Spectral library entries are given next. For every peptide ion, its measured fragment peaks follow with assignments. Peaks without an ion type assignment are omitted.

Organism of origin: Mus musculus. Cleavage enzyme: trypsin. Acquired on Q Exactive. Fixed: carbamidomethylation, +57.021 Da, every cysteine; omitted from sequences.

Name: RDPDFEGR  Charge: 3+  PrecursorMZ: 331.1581
    70.065	1.00 (imm P)
    84.044	0.37 (imm E-18)
    88.039	0.24 (imm D)
    102.055	0.18 (imm E)
    112.087	0.13 (imm R-17)
    120.081	0.89 (imm F)
    158.092	0.13 (y1-17)
    175.119	0.27 (y1)
    232.139	0.39 (y2)
    272.134	0.35 (b2)
    343.173	0.08 (y3-18)
    361.181	0.24 (y3)
    369.187	0.10 (b3)
    484.215	0.25 (b4)
Confidence: 99%

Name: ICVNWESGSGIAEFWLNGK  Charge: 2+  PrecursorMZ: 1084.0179
    159.093	0.19 (imm W)
    204.136	0.27 (y2)
    232.113	0.10 (internal-CV-28)
    260.107	0.10 (internal-CV)
    274.122	1.00 (b2)
    301.155	0.07 (y3-17)
    318.177	0.48 (y3)
    373.194	0.28 (b3)
    374.150	0.32 (internal-CVN)
    400.202	0.05 (internal-VNW)
    414.236	0.06 (y4-17)
    430.175	0.07 (internal-NWE)
    431.265	0.32 (y4)
    487.232	0.09 (b4)
    560.229	0.08 (internal-CVNW)
    617.340	0.43 (y5)
    673.314	0.10 (b5)
    764.414	0.27 (y6)
    893.456	0.24 (y7)
    964.499	0.25 (y8)
    1134.591	0.07 (y10)
    1135.595	0.09 (y10 isotope)
    1221.609	0.07 (y11)
    1278.661	0.10 (y12)
    1365.688	0.36 (y13)
    1366.686	0.42 (y13 isotope)
    1477.708	0.08 (y14-17)
    1494.745	0.17 (y14)
Confidence: 99%

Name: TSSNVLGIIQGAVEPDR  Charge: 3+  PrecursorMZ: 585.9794
    143.118	0.13 (internal-LG-28)
    161.092	0.06 (a2)
    171.113	0.06 (internal-LG)
    175.119	0.41 (y1)
    186.088	0.05 (internal-QG)
    189.088	0.06 (b2)
    201.124	0.08 (internal-VE-28)
    202.083	0.07 (internal-SN)
    214.120	0.04 (internal-NV)
    228.136	0.06 (internal-GAV)
    229.118	0.05 (internal-VE)
    242.151	0.19 (internal-IQ)
    370.173	0.22 (y3-17)
    387.199	0.49 (y3)
    390.164	0.05 (b4)
    489.229	0.17 (b5)
    516.243	0.33 (y4)
    615.307	0.36 (y5)
    659.336	0.17 (b7)
    686.350	0.19 (y6)
    743.369	1.00 (y7)
    755.396	0.04 (b8-17)
    772.422	0.06 (b8)
    854.404	0.23 (y8-17)
    871.423	0.35 (y8)
Confidence: 99%